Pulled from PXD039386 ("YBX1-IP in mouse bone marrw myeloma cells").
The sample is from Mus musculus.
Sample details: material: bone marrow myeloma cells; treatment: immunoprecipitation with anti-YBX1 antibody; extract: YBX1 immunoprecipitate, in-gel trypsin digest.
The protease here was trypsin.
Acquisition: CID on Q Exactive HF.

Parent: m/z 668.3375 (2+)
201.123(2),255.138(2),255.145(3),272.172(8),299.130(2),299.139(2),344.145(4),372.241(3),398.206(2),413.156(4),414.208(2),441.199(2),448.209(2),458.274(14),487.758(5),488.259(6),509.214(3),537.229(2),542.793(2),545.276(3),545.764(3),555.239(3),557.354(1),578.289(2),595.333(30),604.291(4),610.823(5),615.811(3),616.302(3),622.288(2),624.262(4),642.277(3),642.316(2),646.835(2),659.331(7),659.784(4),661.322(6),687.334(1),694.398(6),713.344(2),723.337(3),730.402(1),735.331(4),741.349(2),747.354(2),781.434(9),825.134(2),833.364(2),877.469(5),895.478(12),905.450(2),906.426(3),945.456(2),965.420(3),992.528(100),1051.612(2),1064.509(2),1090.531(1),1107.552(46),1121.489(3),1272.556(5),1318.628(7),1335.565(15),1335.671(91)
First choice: DIDPNSVHSVPR, 0.99
Modifications: none
Share of listed intensity explained: 79%
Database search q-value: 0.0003
Source protein: Fibulin-2 (Fbln2, P37889)
Residues: 410-421
Protein's organism: Mus musculus
Observed mass: 1334.660 Da
Marked peaks:
y9+ 992.528
precursor+ 1335.671
y10+ 1107.552
y5+ 595.333
y4+ 458.274
y8+ 895.478
y7+ 781.434
y2+ 272.172
precursor-H2O++ 659.331
y6+ 694.398
y9-NH3++ 488.259
y9-H2O++ 487.758
y11++ 610.823
y8-H2O+ 877.469
b3+ 344.145
b6-H2O+ 624.262
b9+ 965.420
y10-NH3++ 545.764
b6+ 642.277
b7-H2O+ 723.337
b5+ 555.239
y2-NH3+ 255.145
y10-H2O++ 545.276
b10+ 1064.509
int PNSV 398.206
a2+ 201.123
b4+ 441.199
b7+ 741.349
a7+ 713.344
b5-H2O+ 537.229
y10-NH3+ 1090.531